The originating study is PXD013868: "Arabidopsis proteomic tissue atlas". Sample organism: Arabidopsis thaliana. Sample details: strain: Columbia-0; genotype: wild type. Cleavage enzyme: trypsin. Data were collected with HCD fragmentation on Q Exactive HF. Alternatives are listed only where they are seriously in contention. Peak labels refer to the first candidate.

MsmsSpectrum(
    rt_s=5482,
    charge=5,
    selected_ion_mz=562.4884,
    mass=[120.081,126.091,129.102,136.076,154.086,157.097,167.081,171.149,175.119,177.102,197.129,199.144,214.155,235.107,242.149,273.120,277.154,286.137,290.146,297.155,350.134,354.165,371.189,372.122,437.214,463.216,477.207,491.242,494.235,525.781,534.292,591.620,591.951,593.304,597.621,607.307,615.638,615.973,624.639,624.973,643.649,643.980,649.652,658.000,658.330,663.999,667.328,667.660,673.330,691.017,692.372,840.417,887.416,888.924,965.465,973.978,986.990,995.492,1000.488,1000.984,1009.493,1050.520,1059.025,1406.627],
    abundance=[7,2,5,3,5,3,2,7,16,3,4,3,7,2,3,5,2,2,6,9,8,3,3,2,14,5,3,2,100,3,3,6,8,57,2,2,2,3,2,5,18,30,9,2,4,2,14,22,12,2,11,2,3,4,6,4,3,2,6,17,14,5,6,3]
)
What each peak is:
120.081 → F immonium
129.102 → int. VG-28
157.097 → int. VG
171.149 → int. VV-28
175.119 → y1
199.144 → int. VV
214.155 → a2
242.149 → b2
273.120 → y2-17
290.146 → y2
297.155 → y5^2
354.165 → b3-17
371.189 → b3
437.214 → y3
477.207 → y4-17
494.235 → y4
593.304 → y5
597.621 → b15^3
649.652 → b17^3
673.330 → b18^3
692.372 → y6
887.416 → b15-17^2
965.465 → b17-17^2
973.978 → b17^2
1000.488 → b18-18^2
1000.984 → b18-17^2
1009.493 → b18^2
1059.025 → b19^2
Peptide: QIELKPGFLMEHDHDVGAVVVGFDR, 99%
Modifications: none; Monoisotopic mass: 2807.4065 Da; Explained intensity: 64%; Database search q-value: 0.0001; Order not fixed by the main ion series: Q1-I2, L4-D15, V16-G17